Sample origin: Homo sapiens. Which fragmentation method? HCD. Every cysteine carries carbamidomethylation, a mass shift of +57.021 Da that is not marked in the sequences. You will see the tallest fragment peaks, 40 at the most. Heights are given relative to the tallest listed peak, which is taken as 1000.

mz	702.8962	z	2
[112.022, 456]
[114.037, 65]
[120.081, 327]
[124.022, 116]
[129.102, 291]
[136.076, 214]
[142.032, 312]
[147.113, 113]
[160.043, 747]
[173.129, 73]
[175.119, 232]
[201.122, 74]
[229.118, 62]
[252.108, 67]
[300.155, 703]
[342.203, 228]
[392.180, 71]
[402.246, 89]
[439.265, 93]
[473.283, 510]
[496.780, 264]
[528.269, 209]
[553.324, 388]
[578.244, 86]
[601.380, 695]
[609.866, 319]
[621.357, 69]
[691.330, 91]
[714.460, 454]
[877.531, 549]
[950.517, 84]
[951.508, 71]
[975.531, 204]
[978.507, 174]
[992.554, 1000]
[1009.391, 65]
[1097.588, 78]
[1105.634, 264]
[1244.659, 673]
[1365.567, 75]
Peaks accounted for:
| m/z | ion |
|---|---|
| 136.076 | imm(Y) |
| 175.119 | y1 |
| 201.122 | int DL-CO |
| 229.118 | int DL |
| 300.155 | b3 |
| 342.203 | int DLL |
| 392.180 | int LDY |
| 402.246 | y3 |
| 439.265 | y7^2+ |
| 473.283 | y4 |
| 496.780 | y8^2+ |
| 528.269 | b5 |
| 553.324 | y9^2+ |
| 601.380 | y5 |
| 609.866 | y10^2+ |
| 691.330 | b6 |
| 714.460 | y6 |
| 877.531 | y7 |
| 975.531 | y8-NH3 |
| 992.554 | y8 |
| 1105.634 | y9 |
Likeliest peptide: ADLLDYIKALNR
Reliability: 0.99
Modifications: none
Chemical formula: C63H105N17O19
Monoisotopic mass: 1403.7773 Da
Matched intensity: 63%
Cleavages seen: 9 of 11
Precursor neutral mass: 1403.778 Da